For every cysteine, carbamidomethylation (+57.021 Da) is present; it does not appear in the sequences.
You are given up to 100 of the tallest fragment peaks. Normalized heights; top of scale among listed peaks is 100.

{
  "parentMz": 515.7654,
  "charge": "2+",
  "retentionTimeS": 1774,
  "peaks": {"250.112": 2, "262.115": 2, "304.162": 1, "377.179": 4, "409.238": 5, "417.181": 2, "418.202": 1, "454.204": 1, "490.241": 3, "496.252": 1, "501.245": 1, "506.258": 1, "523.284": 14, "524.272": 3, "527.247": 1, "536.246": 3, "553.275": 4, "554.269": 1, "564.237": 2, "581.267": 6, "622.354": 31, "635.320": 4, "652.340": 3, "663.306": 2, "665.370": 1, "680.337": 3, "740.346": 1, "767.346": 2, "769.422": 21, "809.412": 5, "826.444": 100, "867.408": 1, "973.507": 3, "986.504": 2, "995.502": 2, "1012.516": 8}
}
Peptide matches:
1. GFGFVNYVK 0.99
Calculated mass: 1029.5284 Da
Matched intensity: 78%
Bond coverage: 6 of 8
Fragment annotation: 826.44 (y7+), 622.35 (y5+), 769.42 (y6+), 523.28 (y4+), 809.41 (y7-NH3+), 409.24 (y3+), 377.18 (int VNY), 490.24 (b5-H2O+), 973.51 (y8+), 767.35 (b7-H2O+), 262.12 (b3+), 304.16 (int GFV), 506.26 (y4-NH3+), 867.41 (b8-NH3+)

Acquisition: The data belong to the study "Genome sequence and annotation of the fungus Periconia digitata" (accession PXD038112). This sample is of Periconia digitata origin. Recorded for this sample: strain: Y3 (CNCM I-4278); material: mycelium. For digestion, trypsin was used. Mass spectrometer used: timsTOF Pro.